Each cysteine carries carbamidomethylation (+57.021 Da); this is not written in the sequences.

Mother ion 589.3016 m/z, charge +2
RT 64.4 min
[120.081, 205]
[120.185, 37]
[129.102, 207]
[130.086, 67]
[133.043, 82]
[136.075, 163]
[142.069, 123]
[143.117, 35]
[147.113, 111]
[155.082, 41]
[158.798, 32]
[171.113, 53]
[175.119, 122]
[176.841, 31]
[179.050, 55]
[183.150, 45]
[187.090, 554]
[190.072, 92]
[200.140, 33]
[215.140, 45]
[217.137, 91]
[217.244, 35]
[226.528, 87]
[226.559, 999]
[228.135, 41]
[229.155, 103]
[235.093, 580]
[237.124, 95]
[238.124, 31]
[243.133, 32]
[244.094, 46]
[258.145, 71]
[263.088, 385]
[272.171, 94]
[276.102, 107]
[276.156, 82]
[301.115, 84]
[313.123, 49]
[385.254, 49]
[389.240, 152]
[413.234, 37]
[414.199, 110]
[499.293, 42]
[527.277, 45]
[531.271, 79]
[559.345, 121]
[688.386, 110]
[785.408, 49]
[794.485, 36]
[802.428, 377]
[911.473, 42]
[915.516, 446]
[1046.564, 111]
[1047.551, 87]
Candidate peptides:
  MMINEGLLEK (99%)
Modified residues: none | Calculated monoisotopic mass: 1176.5883 Da | Matched intensity: 44% | Backbone bonds with an ion: 8 of 9 | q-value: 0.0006
Fragment ions: 235.093 (a2+), 915.516 (y8+), 263.088 (b2+), 802.428 (y7+), 129.102 (y1-H2O+), 389.240 (y3+), 559.345 (y5+), 147.113 (y1+), 1046.564 (y9+), 688.386 (y6+), 414.199 (internal INEG), 301.115 (internal NEG), 276.156 (y2+), 258.145 (y2-H2O+), 130.086 (y1-NH3+), 785.408 (y7-NH3+)

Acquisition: Source species: Fervidobacterium changbaicum. Proteolysis: trypsin. Mass spectrometer: Orbitrap Exploris 480.